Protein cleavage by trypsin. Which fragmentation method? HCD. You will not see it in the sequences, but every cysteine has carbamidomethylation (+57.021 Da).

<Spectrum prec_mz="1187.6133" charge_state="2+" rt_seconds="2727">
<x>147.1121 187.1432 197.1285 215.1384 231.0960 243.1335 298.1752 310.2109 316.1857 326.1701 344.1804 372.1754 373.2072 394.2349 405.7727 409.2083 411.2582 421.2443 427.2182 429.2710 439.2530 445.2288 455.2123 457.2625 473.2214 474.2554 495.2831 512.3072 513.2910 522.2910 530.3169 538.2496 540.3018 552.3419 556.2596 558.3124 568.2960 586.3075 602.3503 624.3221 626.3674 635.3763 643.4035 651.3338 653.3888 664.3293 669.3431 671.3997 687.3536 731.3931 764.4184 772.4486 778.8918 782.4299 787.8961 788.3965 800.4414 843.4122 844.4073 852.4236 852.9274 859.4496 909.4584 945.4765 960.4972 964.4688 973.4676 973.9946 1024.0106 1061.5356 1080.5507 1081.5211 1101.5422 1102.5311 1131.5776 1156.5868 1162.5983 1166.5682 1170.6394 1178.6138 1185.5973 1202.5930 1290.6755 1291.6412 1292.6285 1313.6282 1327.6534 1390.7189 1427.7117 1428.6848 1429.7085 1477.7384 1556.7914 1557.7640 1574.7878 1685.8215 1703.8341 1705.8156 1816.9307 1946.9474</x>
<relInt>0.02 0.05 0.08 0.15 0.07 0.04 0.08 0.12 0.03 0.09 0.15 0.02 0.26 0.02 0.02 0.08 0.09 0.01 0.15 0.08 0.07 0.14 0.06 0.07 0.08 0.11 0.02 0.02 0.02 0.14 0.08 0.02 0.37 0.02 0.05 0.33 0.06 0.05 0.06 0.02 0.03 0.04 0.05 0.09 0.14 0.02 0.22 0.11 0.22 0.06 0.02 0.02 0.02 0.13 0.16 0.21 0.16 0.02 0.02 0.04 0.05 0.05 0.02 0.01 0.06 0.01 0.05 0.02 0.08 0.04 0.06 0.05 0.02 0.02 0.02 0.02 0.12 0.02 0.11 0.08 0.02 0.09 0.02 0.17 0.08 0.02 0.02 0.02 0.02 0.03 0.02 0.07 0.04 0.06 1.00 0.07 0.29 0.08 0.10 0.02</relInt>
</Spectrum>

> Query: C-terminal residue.
Lysine [K].

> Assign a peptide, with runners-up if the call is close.
ITLTEIEPSVETTTQEKTPEK
Reliability: firm
Also possible: none close

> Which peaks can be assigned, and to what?
| m/z | ion |
|---|---|
| 147.11 | y1 |
| 187.14 | a2 |
| 197.13 | b2-H2O |
| 215.14 | b2 |
| 231.10 | TE internal |
| 243.13 | EI internal |
| 298.18 | TLT-H2O internal |
| 310.21 | b3-H2O |
| 316.19 | TLT internal |
| 326.17 | LTE-H2O internal |
| 344.18 | LTE internal |
| 372.18 | EIE internal |
| 373.21 | y3 |
| 411.26 | b4-H2O |
| 427.22 | IEPS internal |
| 429.27 | b4 |
| 445.23 | TLTE internal |
| 457.26 | LTEI internal |
| 473.22 | TEIE internal |
| 474.26 | y4 |
| 530.32 | a5 |
| 540.30 | b5-H2O |
| 558.31 | b5 |
| 602.35 | y5 |
| 643.40 | a6 |
| 653.39 | b6-H2O |
| 671.40 | b6 |
| 687.35 | y12-NH3++ |
| 731.39 | y6 |
| 772.45 | a7 |
| 778.89 | y14-H2O++ |
| 782.43 | b7-H2O |
| 787.90 | y14++ |
| 788.40 | y14++ M+1 |
| 800.44 | b7 |
| 843.41 | y15-H2O++ |
| 852.42 | y15++ |
| 852.93 | y15++ M+1 |
| 859.45 | y7 |
| 960.50 | y8 |
| 964.47 | y17-H2O++ |
| 1024.01 | y18++ |
| 1061.54 | y9 |
| 1080.55 | y19++ |
| 1162.60 | y10 |
| 1178.61 | parent-H2O++ |
| 1291.64 | y11 |
| 1390.72 | y12 |
| 1477.74 | y13 |
| 1556.79 | y14-H2O |
| 1557.76 | y14-NH3 |
| 1574.79 | y14 |
| 1685.82 | y15-H2O |
| 1703.83 | y15 |
| 1816.93 | y16 |

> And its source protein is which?
Reticulon-1 (RTN1, Q16799), residues 283 to 303.

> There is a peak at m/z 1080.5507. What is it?
It is y19++ at m/z 1080.5507: the last 19 residues (LTEIEPSVETTTQEKTPEK), charge 2+.